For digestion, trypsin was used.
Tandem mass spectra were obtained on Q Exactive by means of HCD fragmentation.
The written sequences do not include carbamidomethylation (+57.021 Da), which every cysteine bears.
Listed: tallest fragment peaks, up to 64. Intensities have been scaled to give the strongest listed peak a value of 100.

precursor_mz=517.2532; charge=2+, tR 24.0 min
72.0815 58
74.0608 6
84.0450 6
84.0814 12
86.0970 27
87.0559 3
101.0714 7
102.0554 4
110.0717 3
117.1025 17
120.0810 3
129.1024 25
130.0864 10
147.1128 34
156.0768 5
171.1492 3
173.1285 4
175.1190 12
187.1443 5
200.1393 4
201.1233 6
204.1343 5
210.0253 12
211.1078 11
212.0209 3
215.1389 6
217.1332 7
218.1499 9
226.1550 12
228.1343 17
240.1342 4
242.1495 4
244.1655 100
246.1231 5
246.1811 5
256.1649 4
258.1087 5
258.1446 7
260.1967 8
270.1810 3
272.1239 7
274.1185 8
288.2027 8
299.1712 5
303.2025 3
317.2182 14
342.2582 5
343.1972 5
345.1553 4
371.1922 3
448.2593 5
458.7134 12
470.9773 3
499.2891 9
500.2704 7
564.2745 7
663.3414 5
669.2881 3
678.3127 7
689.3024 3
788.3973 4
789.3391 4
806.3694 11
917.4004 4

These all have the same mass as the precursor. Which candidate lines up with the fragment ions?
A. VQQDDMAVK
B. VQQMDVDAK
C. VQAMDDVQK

A fits best.

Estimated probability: 99%
Peak identities: [(72.0815, "Imm-V"), (84.0450, "Imm-Q-NH3"), (84.0814, "Imm-K-NH3"), (101.0714, "Imm-Q"), (129.1024, "y1-H2O"), (130.0864, "y1-NH3"), (147.1128, "y1"), (200.1393, "a2"), (211.1078, "b2-NH3"), (228.1343, "b2"), (246.1811, "y2"), (317.2182, "y3"), (448.2593, "y4"), (458.7134, "y8-H2O++"), (678.3127, "y6"), (789.3391, "y7-NH3"), (806.3694, "y7"), (917.4004, "y8-NH3")]